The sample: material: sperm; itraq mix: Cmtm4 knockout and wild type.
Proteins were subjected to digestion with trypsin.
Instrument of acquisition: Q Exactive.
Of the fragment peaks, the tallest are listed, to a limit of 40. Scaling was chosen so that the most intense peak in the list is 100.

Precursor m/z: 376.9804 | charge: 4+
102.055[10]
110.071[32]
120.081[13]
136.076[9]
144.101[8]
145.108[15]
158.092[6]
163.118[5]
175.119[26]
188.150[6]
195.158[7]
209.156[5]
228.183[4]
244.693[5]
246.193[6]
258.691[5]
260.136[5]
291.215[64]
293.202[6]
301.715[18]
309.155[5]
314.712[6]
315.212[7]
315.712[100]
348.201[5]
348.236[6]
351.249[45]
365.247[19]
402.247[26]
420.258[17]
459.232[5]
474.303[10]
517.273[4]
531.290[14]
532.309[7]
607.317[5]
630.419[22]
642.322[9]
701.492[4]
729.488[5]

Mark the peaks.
{"y1 +K(itraq4)": 291.215, "y2 +E": 420.258, "b1²⁺ +(itraq4)-K(itraq4)": 209.156, "b2²⁺ +V": 258.691, "b3 +N": 630.419, "b3²⁺": 315.712, "b4 +V": 729.488, "b4²⁺": 365.247, "y2-H2O": 402.247, "y3-NH3": 531.290, "a4": 701.492, "Imm-E": 102.055, "cleaved tag": 145.108}

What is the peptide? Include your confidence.
1. (itraq4)-K(itraq4)VNVVEQEK(itraq4), firm, 99%

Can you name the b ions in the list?
b1, b2, b3 and b4.

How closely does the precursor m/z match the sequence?
Calculated m/z 376.9819 implies an error of -4.1 ppm.